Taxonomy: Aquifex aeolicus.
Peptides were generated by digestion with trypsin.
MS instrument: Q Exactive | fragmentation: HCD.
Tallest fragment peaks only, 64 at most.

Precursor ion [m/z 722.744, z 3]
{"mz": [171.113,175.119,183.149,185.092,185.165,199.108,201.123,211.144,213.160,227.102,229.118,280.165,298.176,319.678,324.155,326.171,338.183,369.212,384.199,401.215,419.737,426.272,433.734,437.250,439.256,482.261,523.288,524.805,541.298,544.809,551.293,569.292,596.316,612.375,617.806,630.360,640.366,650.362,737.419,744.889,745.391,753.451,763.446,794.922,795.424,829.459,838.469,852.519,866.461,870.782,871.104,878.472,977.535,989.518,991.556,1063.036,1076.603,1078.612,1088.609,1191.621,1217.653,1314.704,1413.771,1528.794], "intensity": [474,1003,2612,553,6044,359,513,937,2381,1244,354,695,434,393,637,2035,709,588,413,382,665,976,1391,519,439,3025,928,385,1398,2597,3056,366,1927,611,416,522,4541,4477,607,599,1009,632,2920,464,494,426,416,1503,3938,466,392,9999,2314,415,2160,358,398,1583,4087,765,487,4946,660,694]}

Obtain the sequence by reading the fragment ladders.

At charge 3+, a precursor m/z of 722.744 gives a neutral mass of 2165.210 Da.

y series, read from the C-terminus, beginning at water plus a proton (19.018):
y1 175.119: +156.101 = R
y2 338.183: +163.064 = Y
y3 437.250: +99.067 = V
y4 551.293: +114.043 = N
y5 650.362: +99.069 = V
y6 763.446: +113.084 = L/I
y7 878.472: +115.026 = D
y8 991.556: +113.084 = L/I
y9 1088.609: +97.053 = P
y10 1217.653: +129.044 = E
y11 1314.704: +97.051 = P
y12 1413.771: +99.067 = V
y13 1528.794: +115.023 = D
MH+ - last y ion: 637.42 = a stretch of undetermined residues

b ions: N-terminus first, starting mass one proton (1.007):
b2 213.160: +212.153 = a gap that fits L/I + V (order open)
b 753.451: +540.291 = a stretch of undetermined residues
b 852.519: +99.068 = V
b 1078.612: +226.093 = a gap that fits E + P (order open)

Across the two ladders, b 213.160 to the complement of y 1528.794: 425.27 = a stretch of undetermined residues

What the steps support is [gap 212.153][gap 425.27]DVPEPLDLVNVYR; they leave the rest open. Mass does not tell L from I, so L stands for either.

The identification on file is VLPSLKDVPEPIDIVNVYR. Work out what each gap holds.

212.153 Da is VL, whose residues add up to 212.152.
425.27 Da is PSLK, whose residues add up to 425.264.
The peptide's calculated mass is 2165.210 Da.

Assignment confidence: 0.99
Peak identities: y1 175.12; LP-CO internal 183.15; PS internal 185.09; a2 185.17; PE-CO internal 199.11; SL internal 201.12; LP internal 211.14; b2 213.16; PE internal 227.10; ID internal 229.12; LPS-H2O internal 280.17; LPS internal 298.18; PEP internal 324.16; VPE internal 326.17; y2 338.18; PSLK internal 426.27; y3 437.25; PIDI internal 439.26; PSLKD internal 541.30; y9^2+ 544.81; y4 551.29; PSLKDV internal 640.37; y5 650.36; b7 753.45; y6 763.45; b8 852.52; y7 878.47; y17^2+ 977.54; y8 991.56; b10 1078.61; y9 1088.61; y10 1217.65; y11 1314.70; y12 1413.77; y13 1528.79